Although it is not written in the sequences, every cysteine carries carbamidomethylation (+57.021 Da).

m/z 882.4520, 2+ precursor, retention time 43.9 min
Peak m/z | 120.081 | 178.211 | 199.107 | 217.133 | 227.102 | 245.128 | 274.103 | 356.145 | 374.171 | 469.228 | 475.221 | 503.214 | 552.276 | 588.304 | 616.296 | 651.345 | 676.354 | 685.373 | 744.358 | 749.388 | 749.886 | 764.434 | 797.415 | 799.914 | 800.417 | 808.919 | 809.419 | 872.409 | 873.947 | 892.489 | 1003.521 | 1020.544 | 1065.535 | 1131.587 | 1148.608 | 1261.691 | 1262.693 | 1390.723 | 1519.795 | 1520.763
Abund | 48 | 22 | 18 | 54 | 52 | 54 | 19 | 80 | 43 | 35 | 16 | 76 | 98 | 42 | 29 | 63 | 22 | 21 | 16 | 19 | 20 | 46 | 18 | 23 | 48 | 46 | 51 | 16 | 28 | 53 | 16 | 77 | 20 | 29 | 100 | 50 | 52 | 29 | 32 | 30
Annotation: 552.276: y4, 651.345: y5 +V, 764.434: y6 +I, 892.489: y7 +Q, 1020.544: y8 +Q, 1148.608: y9 +Q, 1261.691: y10 +I, 1390.723: y11 +E, 1519.795: y12 +E, 808.919: y13++ +P, 245.128: b2 +FP, 374.171: b3 +E, 503.214: b4 +E, 616.296: b5 +I, 744.358: b6 +Q, 872.409: b7 +Q, 749.388: b12++, 799.914: b13++ +T, 1003.521: y8-NH3, 1131.587: y9-NH3, 676.354: b11-NH3++, 217.133: a2, 475.221: a4, 588.304: a5, 873.947: prec-NH3++, 199.107: internal-PE-CO, 227.102: internal-PE, 356.145: internal-PEE, 469.228: internal-PEEI, 120.081: imm F, 749.886: b12++ isotope, 809.419: y13++ isotope, 1262.693: y10 isotope
What it could be:
* FPEEIQQQIVRETF (almost certain)
Error: +0.3 ppm | Share of listed intensity explained: 89% | Backbone bonds with an ion: 12 of 13 | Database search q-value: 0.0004 | Measured neutral mass: 1762.889 Da | Termini: one end was not made by the enzyme | Residues whose order the peaks leave open: R11-E12

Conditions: Recorded for this sample: run type: standard; material: synthetic tryptic peptide pool. MS/MS on Orbitrap Fusion ETD, fragmentation by HCD. No biological sample was used; the peptides were synthesised.